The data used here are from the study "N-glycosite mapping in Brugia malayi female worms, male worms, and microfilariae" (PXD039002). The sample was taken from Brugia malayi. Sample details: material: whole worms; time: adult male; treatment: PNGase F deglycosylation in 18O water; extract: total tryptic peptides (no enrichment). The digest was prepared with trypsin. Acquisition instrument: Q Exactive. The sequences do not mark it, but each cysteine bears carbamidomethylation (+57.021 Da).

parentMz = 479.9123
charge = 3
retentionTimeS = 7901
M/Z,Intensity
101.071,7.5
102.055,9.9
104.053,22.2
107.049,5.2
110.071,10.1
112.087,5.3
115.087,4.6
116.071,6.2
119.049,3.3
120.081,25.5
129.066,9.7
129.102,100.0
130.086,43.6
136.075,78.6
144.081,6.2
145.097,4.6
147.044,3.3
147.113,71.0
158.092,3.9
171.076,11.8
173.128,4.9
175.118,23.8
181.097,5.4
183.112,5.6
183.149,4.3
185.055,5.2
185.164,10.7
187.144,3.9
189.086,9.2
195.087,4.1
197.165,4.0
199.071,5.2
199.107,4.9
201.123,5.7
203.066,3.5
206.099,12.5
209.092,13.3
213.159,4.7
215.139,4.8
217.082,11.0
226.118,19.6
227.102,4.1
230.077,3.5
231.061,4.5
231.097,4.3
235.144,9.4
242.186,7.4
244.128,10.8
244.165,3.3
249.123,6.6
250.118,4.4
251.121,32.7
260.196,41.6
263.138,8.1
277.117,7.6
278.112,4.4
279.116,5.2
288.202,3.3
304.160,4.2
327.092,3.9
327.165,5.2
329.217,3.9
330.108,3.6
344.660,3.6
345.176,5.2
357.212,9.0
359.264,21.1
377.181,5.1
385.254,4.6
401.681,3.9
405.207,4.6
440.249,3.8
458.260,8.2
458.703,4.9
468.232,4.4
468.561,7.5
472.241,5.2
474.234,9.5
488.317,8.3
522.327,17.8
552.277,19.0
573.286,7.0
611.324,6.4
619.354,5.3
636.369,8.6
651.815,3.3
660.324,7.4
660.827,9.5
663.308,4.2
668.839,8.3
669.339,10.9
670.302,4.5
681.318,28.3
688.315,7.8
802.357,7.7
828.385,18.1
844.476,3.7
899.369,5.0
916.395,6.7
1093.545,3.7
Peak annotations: 147.113 -> y1, 260.196 -> y2, 359.264 -> y3, 522.327 -> y4, 636.369 -> y5, 1093.545 -> y9, 611.324 -> y10^2, 668.839 -> y11^2, 217.082 -> b2, 345.176 -> b3, 458.260 -> b4, 573.286 -> b5, 688.315 -> b6, 344.660 -> b6^2, 802.357 -> b7, 401.681 -> b7^2, 916.395 -> b8, 458.703 -> b8^2, 129.102 -> y1-18, 130.086 -> y1-17, 242.186 -> y2-18, 660.324 -> y11-17^2, 199.071 -> b2-18, 327.165 -> b3-18, 440.249 -> b4-18, 670.302 -> b6-18, 899.369 -> b8-17, 189.086 -> a2, 474.234 -> parent-17^3, 357.212 -> DKI internal, 377.181 -> NYV internal, 472.241 -> DKID internal, 136.075 -> imm Y, 660.827 -> y11-17^2 M+1, 669.339 -> y11^2 M+1
Call: TDKIDDNNYVLK - near certain, 99%
Modifications: none | Elemental formula: C62H100N16O23 | Theoretical neutral mass: 1436.7147 Da | Observed mass: 1436.715 Da | Order not fixed by the main ion series: none
Looks chimeric with: MFEFTER [z=2] - 175.118 -> y1, 279.116 -> b2, 304.160 -> y2, 405.207 -> y3, 552.277 -> y4, 681.318 -> y5, 828.385 -> y6